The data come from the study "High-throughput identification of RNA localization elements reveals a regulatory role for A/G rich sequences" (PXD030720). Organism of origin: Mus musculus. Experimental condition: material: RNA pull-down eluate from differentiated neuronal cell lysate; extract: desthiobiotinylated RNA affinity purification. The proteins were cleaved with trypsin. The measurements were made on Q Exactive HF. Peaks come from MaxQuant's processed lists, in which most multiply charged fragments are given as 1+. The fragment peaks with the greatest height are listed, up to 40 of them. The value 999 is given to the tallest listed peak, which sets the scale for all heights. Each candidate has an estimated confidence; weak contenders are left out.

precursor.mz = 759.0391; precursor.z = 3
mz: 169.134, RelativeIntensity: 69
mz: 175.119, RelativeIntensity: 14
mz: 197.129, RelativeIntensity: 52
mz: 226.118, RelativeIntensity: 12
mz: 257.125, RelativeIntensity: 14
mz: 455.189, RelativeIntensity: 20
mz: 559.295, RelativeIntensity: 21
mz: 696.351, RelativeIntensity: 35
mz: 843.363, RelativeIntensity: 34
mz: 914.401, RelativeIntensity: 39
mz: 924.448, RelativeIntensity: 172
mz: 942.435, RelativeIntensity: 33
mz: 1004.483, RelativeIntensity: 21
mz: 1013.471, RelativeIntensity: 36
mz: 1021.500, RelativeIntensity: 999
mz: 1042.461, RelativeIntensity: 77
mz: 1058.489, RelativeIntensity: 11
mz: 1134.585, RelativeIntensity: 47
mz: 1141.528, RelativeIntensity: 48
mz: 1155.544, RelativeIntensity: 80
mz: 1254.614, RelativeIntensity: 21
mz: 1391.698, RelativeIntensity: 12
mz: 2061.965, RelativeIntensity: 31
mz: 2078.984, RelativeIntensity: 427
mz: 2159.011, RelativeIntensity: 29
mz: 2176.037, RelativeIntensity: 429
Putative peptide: VPPQNDSFGAQLPPMHQQQR
Match confidence: 0.99
Other candidates: none in contention
Modified residues: none
Molecular formula: C98H151N31O30S
Theoretical neutral mass: 2274.0964 Da
Precursor mass error: -0.4 ppm
Matched intensity: 91%
Bond coverage: 10 of 19
Protein match: Far upstream element-binding protein 1 (Fubp1, Q3TUE1)
Location: 74-93
Precursor neutral mass: 2274.095 Da
Peak labels: 169.134 is a2, 175.119 is y1, 197.129 is b2, 226.118 is internal PQ, 257.125 is internal QQ, 455.189 is internal PQND, 559.295 is y4, 696.351 is y5, 924.448 is y7, 942.435 is b9, 1004.483 is y8-NH3, 1013.471 is b10, 1021.500 is y8, 1134.585 is y9, 1141.528 is b11, 1254.614 is b12, 2061.965 is y18-NH3, 2078.984 is y18, 2159.011 is y19-NH3, 2176.037 is y19